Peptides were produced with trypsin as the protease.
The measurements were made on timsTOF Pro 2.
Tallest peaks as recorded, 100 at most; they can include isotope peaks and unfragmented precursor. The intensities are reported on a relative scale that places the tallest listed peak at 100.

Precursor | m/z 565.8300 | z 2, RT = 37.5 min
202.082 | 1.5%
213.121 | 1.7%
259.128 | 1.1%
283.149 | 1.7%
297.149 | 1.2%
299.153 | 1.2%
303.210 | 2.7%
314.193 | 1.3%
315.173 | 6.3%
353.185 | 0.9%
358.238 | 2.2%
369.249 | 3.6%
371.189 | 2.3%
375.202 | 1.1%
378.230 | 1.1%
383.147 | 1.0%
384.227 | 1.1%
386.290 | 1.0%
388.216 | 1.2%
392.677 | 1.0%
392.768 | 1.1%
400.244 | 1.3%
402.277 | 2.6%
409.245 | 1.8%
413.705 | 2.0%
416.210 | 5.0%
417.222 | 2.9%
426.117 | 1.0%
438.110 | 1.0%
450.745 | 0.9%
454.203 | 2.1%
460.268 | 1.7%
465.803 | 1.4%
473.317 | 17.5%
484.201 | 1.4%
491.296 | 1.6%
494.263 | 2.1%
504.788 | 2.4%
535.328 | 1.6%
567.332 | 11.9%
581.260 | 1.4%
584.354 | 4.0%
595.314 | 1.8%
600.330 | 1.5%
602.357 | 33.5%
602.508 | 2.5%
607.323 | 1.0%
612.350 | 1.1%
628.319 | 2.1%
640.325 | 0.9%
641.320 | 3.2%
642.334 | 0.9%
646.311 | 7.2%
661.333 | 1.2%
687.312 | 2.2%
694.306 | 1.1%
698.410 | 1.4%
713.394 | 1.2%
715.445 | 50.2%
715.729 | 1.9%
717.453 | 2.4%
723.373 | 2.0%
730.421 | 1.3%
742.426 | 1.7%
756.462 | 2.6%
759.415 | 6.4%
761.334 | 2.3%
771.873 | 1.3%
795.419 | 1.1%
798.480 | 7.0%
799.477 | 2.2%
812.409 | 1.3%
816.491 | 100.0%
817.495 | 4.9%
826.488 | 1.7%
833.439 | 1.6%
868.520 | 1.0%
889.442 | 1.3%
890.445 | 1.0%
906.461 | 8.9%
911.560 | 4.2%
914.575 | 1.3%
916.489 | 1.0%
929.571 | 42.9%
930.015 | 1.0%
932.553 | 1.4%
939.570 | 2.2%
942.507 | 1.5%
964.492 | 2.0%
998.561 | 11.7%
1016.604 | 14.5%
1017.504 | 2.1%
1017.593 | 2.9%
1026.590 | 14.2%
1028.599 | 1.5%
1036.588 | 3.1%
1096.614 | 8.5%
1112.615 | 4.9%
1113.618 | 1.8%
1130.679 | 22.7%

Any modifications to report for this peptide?
None to report.

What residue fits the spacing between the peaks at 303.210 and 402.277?
Here the gap is 99.067, a match for valine (V) with its residue mass of 99.068.

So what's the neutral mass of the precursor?
1129.645 Da, the result of (m/z minus 1.00728) times 2.

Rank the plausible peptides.
NSLTLEAVKR (prob. 0.99)

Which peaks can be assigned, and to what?
y2 (303.210); y3 (402.277); y4 (473.317); y5 (602.357); y6 (715.445); y7 (816.491); y8 (929.571); y9 (1016.604); b2 (202.082); b4 (416.210); y5-H2O (584.354); y6-NH3 (698.410); y7-H2O (798.480); y8-H2O (911.560); b3-H2O (297.149); b6-H2O (640.325); b6-NH3 (641.320); a4 (388.216); y7-H2O isotope (799.477); y7 isotope (817.495)

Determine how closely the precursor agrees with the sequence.
Calculation gives m/z 565.8300, hence an error of -0.1 ppm.

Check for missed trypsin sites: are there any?
1 altogether: after K9.